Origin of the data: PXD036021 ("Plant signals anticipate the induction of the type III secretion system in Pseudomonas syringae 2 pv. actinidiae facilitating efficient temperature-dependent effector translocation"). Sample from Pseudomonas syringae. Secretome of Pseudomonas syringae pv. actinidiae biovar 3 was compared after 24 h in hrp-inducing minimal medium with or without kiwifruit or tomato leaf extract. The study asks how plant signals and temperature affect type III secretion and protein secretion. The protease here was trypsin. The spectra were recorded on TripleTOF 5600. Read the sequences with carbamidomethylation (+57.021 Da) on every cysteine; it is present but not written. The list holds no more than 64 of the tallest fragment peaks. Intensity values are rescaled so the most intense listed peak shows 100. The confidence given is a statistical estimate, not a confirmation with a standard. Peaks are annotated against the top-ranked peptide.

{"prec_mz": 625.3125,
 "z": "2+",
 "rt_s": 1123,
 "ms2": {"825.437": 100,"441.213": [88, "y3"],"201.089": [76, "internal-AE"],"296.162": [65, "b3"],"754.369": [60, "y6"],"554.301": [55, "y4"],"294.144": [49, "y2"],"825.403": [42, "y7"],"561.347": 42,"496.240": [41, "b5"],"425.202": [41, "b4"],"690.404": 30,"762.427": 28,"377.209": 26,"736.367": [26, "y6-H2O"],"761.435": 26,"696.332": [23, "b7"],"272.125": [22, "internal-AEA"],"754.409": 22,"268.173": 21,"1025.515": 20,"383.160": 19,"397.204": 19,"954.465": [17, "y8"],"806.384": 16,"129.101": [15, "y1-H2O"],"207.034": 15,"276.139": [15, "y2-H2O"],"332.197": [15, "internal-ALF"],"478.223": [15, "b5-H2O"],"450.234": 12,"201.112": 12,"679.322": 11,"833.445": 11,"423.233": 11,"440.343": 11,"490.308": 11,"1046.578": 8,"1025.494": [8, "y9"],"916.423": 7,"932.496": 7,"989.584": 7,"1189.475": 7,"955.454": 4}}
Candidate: [-17.0265]-QLAEAEALFM[+15.9949]K [near certain, 99%]
Formula: C56H88N12O18S
Mass error: +3.5 ppm
Bonds covered: 7 of 10
Order not fixed by the main ion series: Q1-L2, E6-A7, M10-K11